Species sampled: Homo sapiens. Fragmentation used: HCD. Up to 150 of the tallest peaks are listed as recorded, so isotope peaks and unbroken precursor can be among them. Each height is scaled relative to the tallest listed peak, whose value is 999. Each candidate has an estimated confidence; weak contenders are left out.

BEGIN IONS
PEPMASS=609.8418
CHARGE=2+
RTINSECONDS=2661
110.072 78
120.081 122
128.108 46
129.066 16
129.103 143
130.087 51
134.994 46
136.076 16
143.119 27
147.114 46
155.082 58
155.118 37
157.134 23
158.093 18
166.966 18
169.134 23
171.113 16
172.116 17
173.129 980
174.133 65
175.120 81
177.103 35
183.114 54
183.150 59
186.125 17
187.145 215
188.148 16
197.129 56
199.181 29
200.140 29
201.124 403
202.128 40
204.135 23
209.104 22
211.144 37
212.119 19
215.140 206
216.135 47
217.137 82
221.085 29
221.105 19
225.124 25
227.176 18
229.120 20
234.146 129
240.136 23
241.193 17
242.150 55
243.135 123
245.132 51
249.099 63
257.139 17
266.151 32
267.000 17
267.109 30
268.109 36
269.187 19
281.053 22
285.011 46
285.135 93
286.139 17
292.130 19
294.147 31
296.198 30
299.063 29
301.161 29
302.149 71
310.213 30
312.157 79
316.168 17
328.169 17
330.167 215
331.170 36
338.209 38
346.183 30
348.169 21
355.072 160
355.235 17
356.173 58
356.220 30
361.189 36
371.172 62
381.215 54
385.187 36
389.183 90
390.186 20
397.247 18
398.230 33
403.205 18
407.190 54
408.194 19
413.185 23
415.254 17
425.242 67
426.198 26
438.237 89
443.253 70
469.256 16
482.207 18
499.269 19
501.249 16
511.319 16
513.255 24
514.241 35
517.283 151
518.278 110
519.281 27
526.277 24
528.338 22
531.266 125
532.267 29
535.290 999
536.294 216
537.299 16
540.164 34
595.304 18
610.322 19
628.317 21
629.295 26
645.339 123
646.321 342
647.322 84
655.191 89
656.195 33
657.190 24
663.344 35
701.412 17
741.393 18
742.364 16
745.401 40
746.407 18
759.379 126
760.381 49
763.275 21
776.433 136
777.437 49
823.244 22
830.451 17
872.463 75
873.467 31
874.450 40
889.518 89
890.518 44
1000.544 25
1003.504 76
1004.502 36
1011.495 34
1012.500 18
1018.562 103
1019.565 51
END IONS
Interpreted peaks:
F immonium: 120.081
y1-H2O: 129.103
y1-NH3: 130.087
y1: 147.114
internal-PG: 155.082
a2: 173.129
a2 13C: 174.133
b2-H2O: 183.114
internal-LL-CO: 199.181
b2: 201.124
b2 13C: 202.128
y2-H2O: 216.135
internal-LE-H2O: 225.124
internal-LL: 227.176
y2: 234.146
internal-LQ: 242.150
internal-LE: 243.135
internal-GFS: 292.130
internal-PGF: 302.149
b3-H2O: 312.157
b3: 330.167
b3 13C: 331.170
internal-LEL-H2O: 338.209
internal-LLQ: 355.235
internal-LEL: 356.220
y3: 381.215
internal-PGFS: 389.183
internal-PGFS 13C: 390.186
a4: 415.254
b4-H2O: 425.242
y4: 438.237
b4: 443.253
y5-H2O: 517.283
y5: 535.290
y5 13C: 536.294
y5 13C2: 537.299
y6-H2O: 645.339
y6-NH3: 646.321
y6-NH3 13C: 647.322
y6: 663.344
y7: 776.433
y7 13C: 777.437
y8: 889.518
y8 13C: 890.518
y9-H2O: 1000.544
y9: 1018.562
y9 13C: 1019.565
Sequence: SLELLQPGFSK (99%)
Modified residues: none; Mass error: +2.8 ppm; Cleavages seen: 9 of 10; Organism: Homo sapiens
Another precursor seems to contribute: TLMLLDQNNR (2+, m/z 609.32): y1 175.120, b2 215.140, b3 346.183, y3 403.205, y4 531.266, y6 759.379, y7 872.463, y8 1003.504